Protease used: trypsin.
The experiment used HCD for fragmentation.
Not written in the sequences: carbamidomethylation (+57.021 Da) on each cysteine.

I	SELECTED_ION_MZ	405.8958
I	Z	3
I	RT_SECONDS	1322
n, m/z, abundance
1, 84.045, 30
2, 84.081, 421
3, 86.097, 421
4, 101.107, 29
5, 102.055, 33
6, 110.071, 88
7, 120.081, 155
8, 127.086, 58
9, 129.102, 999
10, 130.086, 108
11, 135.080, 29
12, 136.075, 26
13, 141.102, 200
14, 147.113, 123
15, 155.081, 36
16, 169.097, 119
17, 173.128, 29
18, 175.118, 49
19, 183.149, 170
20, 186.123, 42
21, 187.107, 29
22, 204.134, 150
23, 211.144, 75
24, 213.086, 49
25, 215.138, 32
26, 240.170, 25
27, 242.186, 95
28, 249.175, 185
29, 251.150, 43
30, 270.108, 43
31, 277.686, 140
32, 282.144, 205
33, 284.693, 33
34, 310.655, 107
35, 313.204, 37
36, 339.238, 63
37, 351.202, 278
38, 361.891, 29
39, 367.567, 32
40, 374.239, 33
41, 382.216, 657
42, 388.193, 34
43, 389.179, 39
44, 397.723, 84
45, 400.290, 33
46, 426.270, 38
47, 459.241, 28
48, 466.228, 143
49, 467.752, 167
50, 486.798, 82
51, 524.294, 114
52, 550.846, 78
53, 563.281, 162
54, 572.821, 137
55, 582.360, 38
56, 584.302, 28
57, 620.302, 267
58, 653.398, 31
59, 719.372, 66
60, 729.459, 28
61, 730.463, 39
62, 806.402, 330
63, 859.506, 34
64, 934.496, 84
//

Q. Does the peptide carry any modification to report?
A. No, nothing to report.

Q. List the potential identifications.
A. APLKSVGPDFGK - 0.99

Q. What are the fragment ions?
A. 84.081 = immonium K-NH3; 86.097 = immonium L/I; 101.107 = immonium K; 120.081 = immonium F; 127.086 = int. GP-CO; 129.102 = y1-H2O; 130.086 = y1-NH3; 141.102 = a2; 147.113 = y1; 155.081 = int. GP; 169.097 = b2; 183.149 = int. PL-CO; 186.123 = y2-H2O; 187.107 = y2-NH3; 204.134 = y2; 211.144 = int. PL; 213.086 = int. PD; 242.186 = int. LK; 270.108 = int. GPD; 282.144 = y5^2+; 310.655 = y6^2+; 339.238 = int. PLK; 351.202 = y3; 382.216 = y11^3+; 426.270 = int. PLKS; 459.241 = y9-NH3^2+; 466.228 = y4; 467.752 = y9^2+; 524.294 = y10^2+; 563.281 = y5; 572.821 = y11^2+; 582.360 = int. PLKSVG; 620.302 = y6; 653.398 = b7; 719.372 = y7; 806.402 = y8; 934.496 = y9